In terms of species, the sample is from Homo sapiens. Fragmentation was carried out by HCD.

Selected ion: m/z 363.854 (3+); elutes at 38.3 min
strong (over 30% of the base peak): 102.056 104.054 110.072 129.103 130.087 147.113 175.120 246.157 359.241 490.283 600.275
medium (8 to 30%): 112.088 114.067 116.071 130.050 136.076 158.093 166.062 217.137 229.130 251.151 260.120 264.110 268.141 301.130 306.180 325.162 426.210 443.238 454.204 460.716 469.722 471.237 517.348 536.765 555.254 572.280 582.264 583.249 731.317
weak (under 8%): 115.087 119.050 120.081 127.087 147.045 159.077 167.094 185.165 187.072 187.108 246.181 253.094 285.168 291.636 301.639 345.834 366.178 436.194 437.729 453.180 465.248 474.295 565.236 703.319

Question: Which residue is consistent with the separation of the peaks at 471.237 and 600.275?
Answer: The spacing of 129.038 matches glutamate (E), whose residue mass is 129.043.

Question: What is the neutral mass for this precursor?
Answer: Using (m/z − 1.00728) × 3, the mass is 1088.540 Da.

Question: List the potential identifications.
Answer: QRGEEMIAR
Match confidence: 99%

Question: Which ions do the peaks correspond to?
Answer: y1 +R 175.120 | y2 +A 246.157 | y3 +I 359.241 | y4 +M 490.283 | b2 +QR 285.168 | b4 +GE 471.237 | b5 +E 600.275 | b6 +M 731.317 | y1-NH3 158.093 | y2-NH3 229.130 | y6-NH3(2+) 366.178 | b2-NH3 268.141 | b3-NH3 325.162 | b4-NH3 454.204 | b5-H2O 582.264 | b5-NH3 583.249 | b5-H2O(2+) 291.636 | a4 443.238 | a5 572.280 | a6 703.319 | int. GE-CO 159.077 | int. GE 187.072 | Imm-E 102.056 | Imm-M 104.054 | Imm-R-NH3 112.088

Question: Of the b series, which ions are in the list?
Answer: b2, b4, b5 and b6.

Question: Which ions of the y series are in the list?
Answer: y1, y2, y3 and y4.

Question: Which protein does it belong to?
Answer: Dystonin (DST, Q03001), residues 6107 to 6115.

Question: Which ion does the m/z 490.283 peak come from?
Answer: m/z 490.283 is due to y4, that is, the last 4 residues (MIAR), charge 1+.